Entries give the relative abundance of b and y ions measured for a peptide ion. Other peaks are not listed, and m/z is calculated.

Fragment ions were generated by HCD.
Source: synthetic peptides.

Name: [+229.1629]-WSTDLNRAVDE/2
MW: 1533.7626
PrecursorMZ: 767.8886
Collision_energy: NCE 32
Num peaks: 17
148.060 2 y_1
263.087 7 y_2
416.250 18 b_1
503.282 5 b_2
551.796 16 b_7++
587.314 6 b_8++
589.294 2 y_5
604.329 4 b_3
636.849 11 b_9++
694.362 100 b_10++
719.356 63 b_4
816.421 49 y_7
832.440 18 b_5
931.448 5 y_8
946.483 8 b_6
1032.496 8 y_9
1119.528 26 y_10

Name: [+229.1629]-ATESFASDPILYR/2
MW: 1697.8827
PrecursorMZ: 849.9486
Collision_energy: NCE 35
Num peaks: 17
175.119 14 y_1
301.207 11 b_1
338.182 3 y_2
402.255 6 b_2
451.266 2 y_3
531.298 11 b_3
618.330 9 b_4
661.403 100 y_5
765.398 7 b_5
836.435 6 b_6
923.467 3 b_7
934.499 1 y_8
1038.494 31 b_8
1081.568 1 y_9
1168.600 2 y_10
1248.631 2 b_10
1398.690 2 y_12

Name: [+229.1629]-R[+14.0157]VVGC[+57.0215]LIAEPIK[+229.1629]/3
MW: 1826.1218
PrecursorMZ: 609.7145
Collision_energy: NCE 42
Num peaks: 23
200.647 2 b_1++
250.181 1 b_2++
293.710 11 y_3++
328.226 3 b_4++
376.276 100 y_1
400.287 5 b_1
408.242 55 b_5++
464.784 52 b_6++
489.360 39 y_2
499.355 4 b_2
521.326 25 b_7++
556.844 9 b_8++
586.413 95 y_3
621.366 3 b_9++
655.445 2 b_4
715.455 8 y_4
786.492 16 y_5
815.476 17 b_5
899.576 2 y_6
928.560 20 b_6
1041.644 4 b_7
1112.681 2 b_8
1241.724 3 b_9

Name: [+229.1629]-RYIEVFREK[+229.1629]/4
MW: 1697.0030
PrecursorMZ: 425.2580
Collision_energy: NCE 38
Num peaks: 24
193.639 31 b_1++
253.163 2 y_2++
275.171 8 b_2++
331.213 7 y_3++
331.713 10 b_3++
376.276 46 y_1
383.899 1 y_7+++
386.271 5 b_1
396.234 100 b_4++
398.571 13 b_7+++
404.748 23 y_4++
441.585 4 b_8+++
445.768 42 b_5++
454.282 49 y_5++
505.318 54 y_2
518.803 85 y_6++
519.303 57 b_6++
549.335 4 b_2
575.345 19 y_7++
656.877 12 y_8++
661.875 4 b_8++
791.461 13 b_4
890.530 5 b_5
1037.598 1 b_6